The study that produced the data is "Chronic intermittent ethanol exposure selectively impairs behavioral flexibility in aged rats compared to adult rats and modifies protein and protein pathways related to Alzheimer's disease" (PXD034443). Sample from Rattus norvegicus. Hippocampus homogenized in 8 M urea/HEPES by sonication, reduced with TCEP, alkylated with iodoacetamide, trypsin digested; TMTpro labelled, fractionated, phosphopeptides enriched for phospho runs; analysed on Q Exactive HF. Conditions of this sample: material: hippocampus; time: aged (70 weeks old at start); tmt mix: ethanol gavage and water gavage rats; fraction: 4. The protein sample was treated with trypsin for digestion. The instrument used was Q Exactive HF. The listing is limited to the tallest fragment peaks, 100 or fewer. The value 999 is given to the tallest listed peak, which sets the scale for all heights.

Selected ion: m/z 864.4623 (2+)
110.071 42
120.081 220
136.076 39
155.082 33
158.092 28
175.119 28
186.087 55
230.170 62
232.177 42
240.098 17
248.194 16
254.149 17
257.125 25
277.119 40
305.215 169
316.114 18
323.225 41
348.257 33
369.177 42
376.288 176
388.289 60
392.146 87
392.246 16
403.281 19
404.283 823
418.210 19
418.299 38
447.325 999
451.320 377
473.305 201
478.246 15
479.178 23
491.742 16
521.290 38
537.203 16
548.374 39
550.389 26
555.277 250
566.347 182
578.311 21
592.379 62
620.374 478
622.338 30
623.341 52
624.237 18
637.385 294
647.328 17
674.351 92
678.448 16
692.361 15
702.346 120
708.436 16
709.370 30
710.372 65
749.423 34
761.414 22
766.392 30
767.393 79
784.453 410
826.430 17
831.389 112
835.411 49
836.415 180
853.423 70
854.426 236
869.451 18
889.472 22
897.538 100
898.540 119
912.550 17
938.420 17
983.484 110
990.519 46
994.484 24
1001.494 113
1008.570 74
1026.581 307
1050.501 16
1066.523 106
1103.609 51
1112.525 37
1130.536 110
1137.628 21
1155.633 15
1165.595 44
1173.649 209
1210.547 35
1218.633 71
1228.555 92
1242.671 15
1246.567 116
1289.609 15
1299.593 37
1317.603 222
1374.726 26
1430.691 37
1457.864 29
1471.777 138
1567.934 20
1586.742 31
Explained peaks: 451.320: y1 +K[+304.2071], 566.347: y2 +D, 637.385: y3 +A, 784.453: y4 +F, 897.538: y5 +L, 1026.581: y6 +E, 1173.649: y7 +F, 404.283: b1 +[+304.2071]-V, 555.277: b2 +C[+47.9847], 702.346: b3 +F, 831.389: b4 +E, 1008.570: y6-H2O, 1155.633: y7-H2O, 376.288: a1, 674.351: a3, 277.119: int. FE, 120.081: Imm-F, 305.215: intact tag
Match: [+304.2071]-VC[+47.9847]FELFADK[+304.2071]
Chance of being right: 90%
Competing matches: -
Modified residues: a TMTpro tag on the N-terminus, trioxidation on C2 and a TMTpro tag on K9
Elemental formula: C66[13C]14H124N12[15N]4O23S
Calculated monoisotopic mass: 1726.9097 Da
Mass error: +0.2 ppm
Cleavages seen: 8 of 8
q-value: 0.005